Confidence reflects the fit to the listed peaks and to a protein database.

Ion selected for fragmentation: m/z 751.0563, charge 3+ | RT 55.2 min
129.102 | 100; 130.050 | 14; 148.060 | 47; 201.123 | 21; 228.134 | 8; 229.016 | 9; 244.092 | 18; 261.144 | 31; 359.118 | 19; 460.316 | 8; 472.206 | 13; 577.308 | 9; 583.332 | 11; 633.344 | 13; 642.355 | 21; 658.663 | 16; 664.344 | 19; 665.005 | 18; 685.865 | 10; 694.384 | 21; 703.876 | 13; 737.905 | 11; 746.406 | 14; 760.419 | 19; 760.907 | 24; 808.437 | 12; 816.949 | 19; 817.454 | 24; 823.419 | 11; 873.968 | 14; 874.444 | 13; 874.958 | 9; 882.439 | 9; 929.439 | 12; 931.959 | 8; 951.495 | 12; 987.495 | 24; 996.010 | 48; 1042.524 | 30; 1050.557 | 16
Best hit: KVSELHQEVKNNLLNEDLE (0.99)
Precursor error: -0.9 ppm
Species: Homo sapiens
Order taken from the database: K1-H6, Q7-E8, K10-N12, E16-D17
Annotated peaks:
130.050 y(1)-H2O
148.060 y(1)
261.144 y(2)
359.118 int. NED
472.206 int. LNED
694.384 b(6)
703.876 b(12)^2
760.419 b(13)^2
808.437 b(14)-NH3^2
816.949 b(14)^2
817.454 b(14)^2 isotope
873.968 b(15)^2
951.495 b(8)
987.495 b(17)-NH3^2
996.010 b(17)^2
1050.557 b(9)

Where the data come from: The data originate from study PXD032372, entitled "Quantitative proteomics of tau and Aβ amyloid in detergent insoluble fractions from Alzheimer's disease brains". Taxon: Homo sapiens. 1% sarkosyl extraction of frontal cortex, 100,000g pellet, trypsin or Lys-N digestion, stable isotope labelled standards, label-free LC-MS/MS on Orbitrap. Conditions of this sample: material: frontal cortex; clinical group: Alzheimer's disease. Cleavage enzyme: Lys-N. Note that the data were acquired on Orbitrap Eclipse with HCD fragmentation.